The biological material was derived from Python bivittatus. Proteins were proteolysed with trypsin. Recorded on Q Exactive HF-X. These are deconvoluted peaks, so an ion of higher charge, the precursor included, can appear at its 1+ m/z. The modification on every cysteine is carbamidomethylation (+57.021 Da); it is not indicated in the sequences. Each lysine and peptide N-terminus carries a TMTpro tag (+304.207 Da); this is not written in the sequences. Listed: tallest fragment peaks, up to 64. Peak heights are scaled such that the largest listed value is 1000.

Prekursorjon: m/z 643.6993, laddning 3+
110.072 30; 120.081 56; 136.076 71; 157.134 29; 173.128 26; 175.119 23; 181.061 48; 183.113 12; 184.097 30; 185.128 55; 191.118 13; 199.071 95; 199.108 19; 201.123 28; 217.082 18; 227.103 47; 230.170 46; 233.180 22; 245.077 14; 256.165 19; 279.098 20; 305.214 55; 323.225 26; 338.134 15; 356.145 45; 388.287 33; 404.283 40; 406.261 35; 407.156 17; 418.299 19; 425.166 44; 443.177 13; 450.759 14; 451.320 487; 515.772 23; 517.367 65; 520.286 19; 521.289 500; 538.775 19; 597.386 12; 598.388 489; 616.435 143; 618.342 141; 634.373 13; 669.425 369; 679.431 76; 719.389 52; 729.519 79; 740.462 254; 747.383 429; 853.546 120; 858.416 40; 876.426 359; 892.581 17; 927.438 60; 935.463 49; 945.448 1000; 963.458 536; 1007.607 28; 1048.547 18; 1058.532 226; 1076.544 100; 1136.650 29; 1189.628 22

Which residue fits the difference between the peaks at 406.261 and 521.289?
Gap of 115.028 observed, consistent with residue mass 115.027 for aspartate (D).

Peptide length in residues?
12 residues long.

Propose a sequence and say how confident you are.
{"TDPEESILAAFK": "99%"}

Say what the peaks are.
y1 +K (451.320), y2 +F (598.388), y3 +A (669.425), y4 +A (740.462), y5 +L (853.546), b1 +T (406.261), b2 +D (521.289), b3 +P (618.342), b4 +E (747.383), b5 +E (876.426), b6 +S (963.458), b7 +I (1076.544), b8 +L (1189.628), b5-H2O (858.416), b6-H2O (945.448), b7-H2O (1058.532), a4 (719.389), a6 (935.463), a7 (1048.547), int(LA-CO) (157.134), int(SI-CO) (173.128), int(SI-H2O) (183.113), int(LA) (185.128), int(ES-H2O) (199.071), int(PE-CO) (199.108), int(SI) (201.123), int(ES) (217.082), int(PE) (227.103), int(LAA) (256.165), int(PEE-H2O) (338.134), int(PEE) (356.145), int(PEES) (443.177), imm(F) (120.081), intact tag (305.214)

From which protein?
Myosin regulatory light chain 2, atrial isoform (MYL7, A0A9F2N141), residues 100 to 111.

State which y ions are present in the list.
y1, y2, y3, y4 and y5.

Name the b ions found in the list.
b1, b2, b3, b4, b5, b6, b7 and b8.

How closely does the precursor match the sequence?
That is an error of +0.5 ppm, since the calculated m/z is 643.6990.